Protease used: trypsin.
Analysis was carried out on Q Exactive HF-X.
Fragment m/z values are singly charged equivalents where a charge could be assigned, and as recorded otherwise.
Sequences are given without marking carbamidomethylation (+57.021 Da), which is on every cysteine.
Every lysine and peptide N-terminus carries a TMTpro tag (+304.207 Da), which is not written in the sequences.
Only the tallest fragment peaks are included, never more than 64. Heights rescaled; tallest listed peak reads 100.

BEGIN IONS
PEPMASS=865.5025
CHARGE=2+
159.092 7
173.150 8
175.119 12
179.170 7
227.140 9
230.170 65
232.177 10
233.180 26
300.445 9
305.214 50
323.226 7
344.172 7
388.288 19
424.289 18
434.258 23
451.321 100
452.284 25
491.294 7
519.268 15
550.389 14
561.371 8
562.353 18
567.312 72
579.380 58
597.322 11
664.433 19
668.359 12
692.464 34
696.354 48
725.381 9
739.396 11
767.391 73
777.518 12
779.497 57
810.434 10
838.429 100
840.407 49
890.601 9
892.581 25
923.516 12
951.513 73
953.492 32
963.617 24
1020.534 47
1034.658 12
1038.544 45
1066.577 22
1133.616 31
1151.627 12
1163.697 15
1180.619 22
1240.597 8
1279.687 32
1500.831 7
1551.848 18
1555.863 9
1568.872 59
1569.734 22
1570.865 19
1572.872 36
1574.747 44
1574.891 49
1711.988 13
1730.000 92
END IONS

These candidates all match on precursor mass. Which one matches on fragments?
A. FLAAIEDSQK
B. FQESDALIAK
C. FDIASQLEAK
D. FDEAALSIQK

D
Counting the matched b and y ions gives 5 for A, 3 for B, 5 for C and 17 for D.

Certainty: 0.99
Interpreted peaks: [(305.214, "tag ion"), (424.289, "a_1"), (451.321, "y_1"), (452.284, "b_1"), (561.371, "y_2-H2O"), (562.353, "y_2-NH3"), (567.312, "b_2"), (579.380, "y_2"), (668.359, "a_3"), (692.464, "y_3"), (696.354, "b_3"), (739.396, "a_4"), (767.391, "b_4"), (779.497, "y_4"), (810.434, "a_5"), (838.429, "b_5"), (892.581, "y_5"), (923.516, "a_6"), (951.513, "b_6"), (963.617, "y_6"), (1020.534, "b_7-H2O"), (1034.658, "y_7"), (1038.544, "b_7"), (1133.616, "b_8-H2O"), (1151.627, "b_8"), (1163.697, "y_8"), (1279.687, "b_9"), (1730.000, "p")]